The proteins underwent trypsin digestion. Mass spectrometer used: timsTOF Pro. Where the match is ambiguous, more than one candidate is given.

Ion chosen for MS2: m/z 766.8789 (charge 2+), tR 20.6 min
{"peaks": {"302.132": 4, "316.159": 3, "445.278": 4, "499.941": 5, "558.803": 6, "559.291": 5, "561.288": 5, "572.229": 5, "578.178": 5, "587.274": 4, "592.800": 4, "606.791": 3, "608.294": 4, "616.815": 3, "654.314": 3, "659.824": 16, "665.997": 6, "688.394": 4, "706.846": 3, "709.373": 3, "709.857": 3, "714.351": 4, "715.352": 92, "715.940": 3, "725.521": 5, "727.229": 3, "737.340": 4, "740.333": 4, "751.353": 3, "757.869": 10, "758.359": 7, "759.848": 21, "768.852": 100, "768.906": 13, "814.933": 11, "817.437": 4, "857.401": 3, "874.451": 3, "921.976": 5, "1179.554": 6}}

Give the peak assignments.
659.824 y12^2+, 757.869 parent-H2O^2+, 758.359 parent-NH3^2+, 558.803 y10^2+, 445.278 y4, 302.132 b3, 817.437 y7, 688.394 y6, 874.451 y8, 709.373 y13^2+

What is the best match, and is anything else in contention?
DVSDIEGEKDGIQK
ID confidence: 99%

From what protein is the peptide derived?
Hexokinase-2 (HK2, A0A3Q1LZ02), residues 338 to 351.

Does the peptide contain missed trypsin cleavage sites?
Yes, 1: after K9.

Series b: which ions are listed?
b3.

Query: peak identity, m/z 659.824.
m/z: 659.824 | Ion: y12^2+ | Description: the last 12 residues (SDIEGEKDGIQK), charge 2+